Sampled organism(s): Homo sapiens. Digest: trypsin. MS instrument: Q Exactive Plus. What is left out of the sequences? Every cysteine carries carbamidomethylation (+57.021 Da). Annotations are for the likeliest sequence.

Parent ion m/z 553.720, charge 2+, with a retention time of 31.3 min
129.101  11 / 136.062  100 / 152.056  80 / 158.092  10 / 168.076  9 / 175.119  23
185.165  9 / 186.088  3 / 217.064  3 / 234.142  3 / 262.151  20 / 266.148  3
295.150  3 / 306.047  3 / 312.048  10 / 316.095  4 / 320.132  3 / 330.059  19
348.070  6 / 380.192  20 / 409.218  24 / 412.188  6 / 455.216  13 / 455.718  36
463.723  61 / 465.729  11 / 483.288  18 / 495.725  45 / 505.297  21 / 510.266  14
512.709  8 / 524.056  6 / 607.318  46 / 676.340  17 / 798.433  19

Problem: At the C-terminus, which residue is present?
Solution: Residue: arginine (R).

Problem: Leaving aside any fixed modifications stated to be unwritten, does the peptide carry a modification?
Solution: Yes, list oxidation on M3 and phosphorylation on S4.

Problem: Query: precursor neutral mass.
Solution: Using (m/z − 1.00728) × 2, the mass is 1105.425 Da.

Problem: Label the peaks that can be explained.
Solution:
| m/z | ion |
|---|---|
| 175.119 | y1 +R |
| 262.151 | y2 +S |
| 409.218 | y3 +F |
| 510.266 | y4 +T |
| 607.318 | y5 +P |
| 186.088 | b2 +QG |
| 676.340 | y6-H3PO4 |
| 412.188 | y7-H3PO4^2 |
| 168.076 | b2-H2O |
| 316.095 | b3-NH3 |
| 158.092 | a2 |

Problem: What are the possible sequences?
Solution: QGM(ox)S(ph)PTFSR, 0.99

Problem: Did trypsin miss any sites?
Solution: None.

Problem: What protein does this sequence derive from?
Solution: Actin-binding LIM protein 3 (ABLIM3, O94929), residues 385 to 393.

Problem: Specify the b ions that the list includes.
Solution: b2.